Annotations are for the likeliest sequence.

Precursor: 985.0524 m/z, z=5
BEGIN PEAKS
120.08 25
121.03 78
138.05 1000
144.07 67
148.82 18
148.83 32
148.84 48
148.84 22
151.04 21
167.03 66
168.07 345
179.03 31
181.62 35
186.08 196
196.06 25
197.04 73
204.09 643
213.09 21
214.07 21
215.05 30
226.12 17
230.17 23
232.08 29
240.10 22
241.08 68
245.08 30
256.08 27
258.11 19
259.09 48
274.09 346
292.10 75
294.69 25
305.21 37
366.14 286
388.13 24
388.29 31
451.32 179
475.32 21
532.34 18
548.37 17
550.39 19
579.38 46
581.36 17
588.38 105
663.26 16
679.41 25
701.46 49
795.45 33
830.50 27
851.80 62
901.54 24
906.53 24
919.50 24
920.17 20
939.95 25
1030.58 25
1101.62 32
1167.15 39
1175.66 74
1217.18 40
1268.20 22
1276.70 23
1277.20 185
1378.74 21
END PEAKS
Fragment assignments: y1 +K[+304.2071] at 451.32, y2 +H at 588.38, y2²⁺ at 294.69, y3 +I at 701.46, y4 +E at 830.50, y5 +A at 901.54, y6 +E at 1030.58, y7 +A at 1101.62, b2 +[+304.2071]-GL at 475.32, b3 +G at 532.34, b4 +F at 679.41, b6 +NL at 906.53, HexNAc fragment oxonium at 138.05, HexNAc fragment oxonium at 144.07, HexNAc-2H2O oxonium at 168.07, HexNAc-H2O oxonium at 186.08, HexNAc oxonium at 204.09, NeuAc-H2O oxonium at 274.09, NeuAc oxonium at 292.10, HexHexNAc oxonium at 366.14, Y1³⁺ at 851.80, Y2³⁺ at 919.50, Y0²⁺ at 1175.66, Y1²⁺ at 1277.20, Y2²⁺ at 1378.74, immonium F at 120.08, tag ion at 305.21
Potential peptides:
#1 [+304.2071]-GLGFN[+2569.9046]LTELAEAEIHK[+304.2071] isolated at M+1 (90%)
Theoretical neutral mass: 4919.2236 Da | Cleavages seen: 11 of 15 | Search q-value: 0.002 | Source protein: Alpha-1-antiproteinase (SERPINA1, P34955) | Location: 101-116 | Taxon: Bos taurus | Order not shown by the fragments: G1-L2, N5-L6, T7-L9

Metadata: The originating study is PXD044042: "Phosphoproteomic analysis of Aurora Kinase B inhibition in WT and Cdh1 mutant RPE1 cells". Species: Homo sapiens. Sample conditions: strain: RPE1; material: cells; tmt mix: wild type and Cdh1 mutant, barasertib and untreated. The sample was digested using trypsin. Run on Orbitrap Eclipse, fragmented with HCD.